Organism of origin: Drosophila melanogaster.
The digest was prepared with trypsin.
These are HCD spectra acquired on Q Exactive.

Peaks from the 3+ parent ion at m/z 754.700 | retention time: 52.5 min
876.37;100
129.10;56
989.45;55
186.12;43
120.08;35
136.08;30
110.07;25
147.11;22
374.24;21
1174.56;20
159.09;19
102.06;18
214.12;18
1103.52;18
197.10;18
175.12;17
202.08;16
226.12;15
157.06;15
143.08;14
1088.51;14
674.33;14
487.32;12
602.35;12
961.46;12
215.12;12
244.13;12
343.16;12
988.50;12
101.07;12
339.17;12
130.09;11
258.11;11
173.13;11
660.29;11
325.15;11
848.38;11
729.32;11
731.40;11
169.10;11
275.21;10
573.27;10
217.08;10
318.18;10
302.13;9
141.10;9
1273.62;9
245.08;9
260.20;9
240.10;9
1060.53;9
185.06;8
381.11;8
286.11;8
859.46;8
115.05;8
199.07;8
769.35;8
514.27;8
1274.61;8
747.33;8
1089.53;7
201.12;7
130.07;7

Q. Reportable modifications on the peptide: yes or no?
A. No, nothing to report.

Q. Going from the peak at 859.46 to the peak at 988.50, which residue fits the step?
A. A difference of 129.04 is observed; it matches glutamate (E), residue mass 129.04.

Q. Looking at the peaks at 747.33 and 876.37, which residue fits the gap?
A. Gap 129.04: glutamate (E), residue mass 129.04.

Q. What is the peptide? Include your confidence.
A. RADTESSEIVADEQEDINLK - 99%

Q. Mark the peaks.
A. 876.37 b8, 129.10 y1-H2O, 989.45 b9, 147.11 y1, 374.24 y3, 1174.56 y10, 102.06 imm E, 1103.52 y9, 1088.51 b10, 487.32 y4, 602.35 y5, 961.46 a9, 343.16 int DIN, 988.50 y8, 101.07 imm Q, 130.09 y1-NH3, 660.29 b6, 848.38 a8, 729.32 b7-H2O, 731.40 y6, 573.27 b5, 1273.62 y11, 260.20 y2, 1060.53 a10, 859.46 y7, 1274.61 b12, 747.33 b7

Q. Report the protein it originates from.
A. MIP04239p (CG11839-RA, B9ER00), residues 182 to 201; the same sequence is also encoded elsewhere (other genes: 1).

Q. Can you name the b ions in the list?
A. b5, b6, b7, b8, b9, b10 and b12.